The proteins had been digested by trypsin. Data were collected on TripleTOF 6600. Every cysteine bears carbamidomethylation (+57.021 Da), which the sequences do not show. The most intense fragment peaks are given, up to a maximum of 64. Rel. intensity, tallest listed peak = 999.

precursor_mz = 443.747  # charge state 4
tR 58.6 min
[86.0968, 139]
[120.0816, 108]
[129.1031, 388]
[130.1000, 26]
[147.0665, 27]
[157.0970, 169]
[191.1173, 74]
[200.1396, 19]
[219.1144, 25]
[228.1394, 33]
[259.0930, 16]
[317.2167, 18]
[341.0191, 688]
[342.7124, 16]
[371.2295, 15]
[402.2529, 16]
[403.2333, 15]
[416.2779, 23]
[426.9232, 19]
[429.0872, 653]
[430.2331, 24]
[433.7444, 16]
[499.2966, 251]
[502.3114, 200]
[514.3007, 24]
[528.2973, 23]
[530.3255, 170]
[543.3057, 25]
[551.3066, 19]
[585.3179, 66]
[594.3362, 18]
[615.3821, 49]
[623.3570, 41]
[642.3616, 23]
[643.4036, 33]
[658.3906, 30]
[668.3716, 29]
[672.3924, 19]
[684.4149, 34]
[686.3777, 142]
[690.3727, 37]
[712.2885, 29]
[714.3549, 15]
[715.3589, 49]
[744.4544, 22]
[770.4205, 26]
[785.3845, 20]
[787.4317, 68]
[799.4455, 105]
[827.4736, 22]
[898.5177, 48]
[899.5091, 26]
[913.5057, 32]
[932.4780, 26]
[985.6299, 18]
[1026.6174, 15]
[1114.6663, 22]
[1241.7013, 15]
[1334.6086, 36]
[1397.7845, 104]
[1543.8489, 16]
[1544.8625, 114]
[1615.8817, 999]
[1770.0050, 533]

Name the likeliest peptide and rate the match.
1. GVAFEEIKVDGKPQVR (prob. 0.99)

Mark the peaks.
{"immonium L/I": 86.0968, "immonium F": 120.0816, "a2": 129.1031, "b2": 157.0970, "AF-28 internal": 191.1173, "a3": 200.1396, "AF internal": 219.1144, "EE internal": 259.0930, "y6^2": 342.7124, "EIK internal": 371.2295, "y3": 402.2529, "y4": 499.2966, "y6": 684.4149, "y12-18^2": 690.3727, "y7": 799.4455, "y8": 898.5177, "y9": 1026.6174, "y12": 1397.7845, "y13": 1544.8625, "y14": 1615.8817}